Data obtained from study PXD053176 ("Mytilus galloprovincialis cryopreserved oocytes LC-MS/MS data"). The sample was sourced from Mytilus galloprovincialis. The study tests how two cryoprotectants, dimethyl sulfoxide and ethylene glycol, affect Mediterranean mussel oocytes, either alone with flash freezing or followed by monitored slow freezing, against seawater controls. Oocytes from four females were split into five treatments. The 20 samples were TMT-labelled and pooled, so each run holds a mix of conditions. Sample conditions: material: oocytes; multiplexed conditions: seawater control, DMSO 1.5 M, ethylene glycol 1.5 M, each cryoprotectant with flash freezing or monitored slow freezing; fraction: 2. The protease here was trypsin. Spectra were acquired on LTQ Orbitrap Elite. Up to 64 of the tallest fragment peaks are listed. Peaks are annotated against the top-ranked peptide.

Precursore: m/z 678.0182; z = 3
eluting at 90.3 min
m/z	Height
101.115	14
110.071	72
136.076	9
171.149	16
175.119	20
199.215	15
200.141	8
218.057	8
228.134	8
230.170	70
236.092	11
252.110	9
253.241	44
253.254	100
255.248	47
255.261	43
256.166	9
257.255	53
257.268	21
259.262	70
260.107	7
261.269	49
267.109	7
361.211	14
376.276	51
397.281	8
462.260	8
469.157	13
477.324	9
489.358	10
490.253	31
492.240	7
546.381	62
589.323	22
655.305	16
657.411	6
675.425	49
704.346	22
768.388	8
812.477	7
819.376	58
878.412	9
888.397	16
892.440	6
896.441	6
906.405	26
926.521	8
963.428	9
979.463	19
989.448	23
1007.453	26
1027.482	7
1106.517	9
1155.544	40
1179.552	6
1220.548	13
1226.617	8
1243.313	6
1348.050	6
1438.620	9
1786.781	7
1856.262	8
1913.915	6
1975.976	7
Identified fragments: 376.28 = y1 +K[TMT6plex], 489.36 = y2 +I, 546.38 = y3 +G, 675.43 = y4 +E, 812.48 = y5 +H, 926.52 = y6 +N, 361.21 = b1 +[TMT6plex]-M, 490.25 = b2 +E, 589.32 = b3 +V, 704.35 = b4 +D, 819.38 = b5 +D, 906.41 = b6 +S, 1007.45 = b7 +T, 1106.52 = b8 +V, 1220.55 = b9 +N, 657.41 = y4-18, 888.40 = b6-18, 989.45 = b7-18, 462.26 = a2, 878.41 = a6, 979.46 = a7, 110.07 = imm. H, 230.17 = tag ion
Candidate sequences:
1. [TMT6plex]-MEVDDSTVNHEGIK[TMT6plex]	confident
Mods: a TMT 6/10/11-plex tag on the N-terminus and a TMT 6/10/11-plex tag on K14
Theoretical neutral mass: 2031.0349 Da
Intensity explained: 45%
From protein: 26S proteasome regulatory subunit T6 (MGAL_10B071667, A0A8B6D762)
Observed mass: 2031.033 Da
Order not shown by the fragments: none